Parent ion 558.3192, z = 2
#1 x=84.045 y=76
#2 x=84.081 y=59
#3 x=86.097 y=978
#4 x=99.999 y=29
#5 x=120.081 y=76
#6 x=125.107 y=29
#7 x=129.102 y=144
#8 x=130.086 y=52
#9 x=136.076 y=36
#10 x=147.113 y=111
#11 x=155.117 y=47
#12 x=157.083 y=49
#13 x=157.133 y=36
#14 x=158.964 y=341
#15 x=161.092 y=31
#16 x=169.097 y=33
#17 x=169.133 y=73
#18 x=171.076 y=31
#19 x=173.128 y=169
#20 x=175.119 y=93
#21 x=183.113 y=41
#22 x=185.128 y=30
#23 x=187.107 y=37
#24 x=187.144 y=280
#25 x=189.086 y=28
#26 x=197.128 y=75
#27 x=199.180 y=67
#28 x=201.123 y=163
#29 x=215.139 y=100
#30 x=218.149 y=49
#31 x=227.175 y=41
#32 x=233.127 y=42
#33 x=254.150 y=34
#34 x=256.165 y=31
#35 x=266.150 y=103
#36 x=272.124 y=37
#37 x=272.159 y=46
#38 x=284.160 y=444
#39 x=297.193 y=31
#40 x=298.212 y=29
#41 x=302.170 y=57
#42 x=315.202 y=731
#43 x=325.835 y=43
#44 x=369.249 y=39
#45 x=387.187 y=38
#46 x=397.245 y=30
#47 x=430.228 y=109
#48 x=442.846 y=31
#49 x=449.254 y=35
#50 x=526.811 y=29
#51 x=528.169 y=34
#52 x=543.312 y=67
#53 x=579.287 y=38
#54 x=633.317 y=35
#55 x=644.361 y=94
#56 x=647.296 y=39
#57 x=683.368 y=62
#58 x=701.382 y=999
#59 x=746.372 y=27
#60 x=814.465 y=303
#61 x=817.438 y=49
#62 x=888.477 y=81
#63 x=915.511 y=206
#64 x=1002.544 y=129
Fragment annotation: 147.113 (y1) | 218.149 (y2) | 315.202 (y3) | 430.228 (y4) | 543.312 (y5) | 272.159 (y5(2+)) | 644.361 (y6) | 701.382 (y7) | 814.465 (y8) | 915.511 (y9) | 1002.544 (y10) | 201.123 (b2) | 302.170 (b3) | 129.102 (y1-18) | 130.086 (y1-17) | 297.193 (y3-18) | 683.368 (y7-18) | 449.254 (y9-18(2+)) | 183.113 (b2-18) | 284.160 (b3-18) | 397.245 (b4-18) | 173.128 (a2) | 161.092 (ST-28 internal) | 169.097 (PA internal) | 171.076 (ST-18 internal) | 187.144 (TI-28 internal) | 189.086 (ST internal) | 197.128 (TI-18 internal) | 215.139 (TI internal) | 387.187 (GTLD internal) | 84.081 (immonium K-17) | 86.097 (immonium L/I)
Best match: LSTIGTLDPAK
Estimated probability: 99%
Modified residues: none
Formula: C49H86N12O17
Calculated mass: 1114.6234 Da
Precursor mass error: +0.4 ppm
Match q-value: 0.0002
From protein: Putative ferritin, Dps family protein (dps2, A0A060HLA0)
Position in protein: 88-98
Protein's organism: Nitrososphaera viennensis
Precursor neutral mass: 1114.624 Da
Stretches of unproven order: none

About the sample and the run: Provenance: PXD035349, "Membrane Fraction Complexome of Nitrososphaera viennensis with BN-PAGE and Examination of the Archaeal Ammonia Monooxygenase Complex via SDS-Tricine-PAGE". organism=Nitrososphaera viennensis EN76. Membrane fractions were isolated by ultracentrifugation, solubilised with DDM and separated by 3-12% BN-PAGE or 15% SDS-Tricine-PAGE. Gel bands were reduced, alkylated and digested with trypsin, chymotrypsin or GluC, then desalted on C18 StageTips. Analysis by nanoLC-MS/MS on a Q Exactive HF-X with HCD. Digestion protease: trypsin. The software merged each recognised isotope cluster into one peak at charge 1.